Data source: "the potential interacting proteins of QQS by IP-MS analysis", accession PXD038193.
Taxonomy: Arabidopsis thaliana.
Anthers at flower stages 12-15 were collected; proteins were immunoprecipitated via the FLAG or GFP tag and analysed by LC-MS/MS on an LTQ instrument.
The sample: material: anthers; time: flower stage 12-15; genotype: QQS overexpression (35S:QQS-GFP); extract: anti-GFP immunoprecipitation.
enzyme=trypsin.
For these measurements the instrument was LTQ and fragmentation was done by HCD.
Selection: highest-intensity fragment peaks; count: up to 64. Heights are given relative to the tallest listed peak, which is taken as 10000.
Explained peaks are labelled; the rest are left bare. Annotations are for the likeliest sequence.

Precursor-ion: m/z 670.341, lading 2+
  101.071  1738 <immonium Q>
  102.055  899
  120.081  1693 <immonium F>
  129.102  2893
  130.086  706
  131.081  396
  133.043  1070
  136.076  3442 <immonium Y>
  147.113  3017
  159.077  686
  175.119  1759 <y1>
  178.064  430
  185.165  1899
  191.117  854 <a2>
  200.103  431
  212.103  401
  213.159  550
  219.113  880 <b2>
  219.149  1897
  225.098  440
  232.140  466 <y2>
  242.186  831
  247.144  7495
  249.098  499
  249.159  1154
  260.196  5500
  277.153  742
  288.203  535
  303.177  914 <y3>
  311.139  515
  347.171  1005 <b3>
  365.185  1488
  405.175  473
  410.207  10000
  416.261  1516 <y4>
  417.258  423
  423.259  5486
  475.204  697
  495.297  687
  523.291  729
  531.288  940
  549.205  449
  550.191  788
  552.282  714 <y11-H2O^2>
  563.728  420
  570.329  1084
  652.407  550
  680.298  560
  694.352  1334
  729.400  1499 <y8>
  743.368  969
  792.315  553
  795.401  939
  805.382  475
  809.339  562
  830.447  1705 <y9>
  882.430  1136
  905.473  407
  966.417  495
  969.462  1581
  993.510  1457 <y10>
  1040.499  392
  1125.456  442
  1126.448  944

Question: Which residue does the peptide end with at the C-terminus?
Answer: R (arginine).

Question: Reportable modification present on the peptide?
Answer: No.

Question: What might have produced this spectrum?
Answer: FAQYTGANAIAGR
Certainty: 99%
Probable co-eluting peptide: QHEGDLEASASSTYDLQR, 3+, precursor 669.64. Ions: 531.288 -> y4 | 680.298 -> b6 | 694.352 -> y5 | 795.401 -> y6 | 809.339 -> b7 | 882.430 -> y7 | 969.462 -> y8 | 1040.499 -> y9